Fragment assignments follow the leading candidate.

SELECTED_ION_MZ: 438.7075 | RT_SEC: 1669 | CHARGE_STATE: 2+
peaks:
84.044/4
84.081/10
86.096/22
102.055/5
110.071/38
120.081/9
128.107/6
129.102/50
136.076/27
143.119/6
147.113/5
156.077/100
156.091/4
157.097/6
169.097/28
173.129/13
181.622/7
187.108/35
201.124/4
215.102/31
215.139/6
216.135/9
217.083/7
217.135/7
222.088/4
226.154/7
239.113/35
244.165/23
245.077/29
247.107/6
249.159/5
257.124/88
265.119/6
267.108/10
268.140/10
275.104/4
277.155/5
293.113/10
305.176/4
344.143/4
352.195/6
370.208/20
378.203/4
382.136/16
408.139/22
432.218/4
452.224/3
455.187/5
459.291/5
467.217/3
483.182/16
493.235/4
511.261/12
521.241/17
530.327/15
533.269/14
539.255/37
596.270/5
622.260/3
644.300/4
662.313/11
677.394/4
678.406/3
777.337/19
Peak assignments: y1 at 156.077 | y2 at 257.124 | H immonium at 110.071 | y2-18 at 239.113 | a2 at 187.108 | b2 at 215.102 | internal DE at 245.077 | Y immonium at 136.076 | L/I immonium at 86.096 | internal DEY at 408.139 | y3 at 370.208 | y6 at 777.337 | y4 at 533.269 | y5 at 662.313 | internal EY at 293.113 | internal DE-28 at 217.083 | internal EY-28 at 265.119 | y3-18 at 352.195 | internal IT at 215.139 | internal YI-28 at 249.159 | internal YI at 277.155 | E immonium at 102.055 | y5-18 at 644.300 | internal YIT at 378.203 | E-18 immonium at 84.044 | internal EY-18 at 275.104 | b3 at 344.143
Rank 1: VDEYITH (confidence 99%)
PTMs: none; Elemental formula: C39H57N9O14; Share of listed intensity explained: 60%; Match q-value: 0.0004; Measured neutral mass: 875.400 Da; Residues the ladder does not order: none

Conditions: The sample originates from Arabidopsis thaliana. Experimental condition: genotype: DCS2 overexpression (YFP tag); treatment: immunoprecipitation bait DCS2 (YFP tag). Digest: trypsin. Fragmentation was carried out by HCD, with Orbitrap Fusion as the instrument.